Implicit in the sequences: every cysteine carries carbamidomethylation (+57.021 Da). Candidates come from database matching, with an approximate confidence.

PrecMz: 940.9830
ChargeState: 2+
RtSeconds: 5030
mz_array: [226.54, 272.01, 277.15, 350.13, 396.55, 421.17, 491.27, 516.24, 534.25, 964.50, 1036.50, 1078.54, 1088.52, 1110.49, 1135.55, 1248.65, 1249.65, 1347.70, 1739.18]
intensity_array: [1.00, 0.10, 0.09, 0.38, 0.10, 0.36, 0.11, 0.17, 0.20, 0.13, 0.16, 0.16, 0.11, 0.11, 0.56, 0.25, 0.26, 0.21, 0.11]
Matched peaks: y4 at 491.27; y9 at 964.50; y11 +GG at 1078.54; y12 +G at 1135.55; y13 +I at 1248.65; y14 +V at 1347.70; b3 +SFD at 350.13; b4 +A at 421.17; b5 +I at 534.25; b5-H2O at 516.24; y13 isotope at 1249.65
Leading candidate: SFDAIVIGGGPGGYVCAIK
How sure: good
Modifications: only the fixed ones
Theoretical neutral mass: 1879.9502 Da
Mass error: +0.7 ppm
Matched intensity: 61%
Backbone bonds with an ion: 8 of 18
From protein: Dihydrolipoyl dehydrogenase (SAMN02745226_00023, A0A1M7RQX1)
Position in protein: 2-20
Precursor neutral mass: 1879.951 Da

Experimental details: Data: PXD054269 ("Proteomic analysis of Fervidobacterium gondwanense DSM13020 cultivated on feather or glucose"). Sample source (organism): Fervidobacterium gondwanense DSM 13020. The sample was digested using trypsin. Measurements were performed with Orbitrap Exploris 480 as the instrument.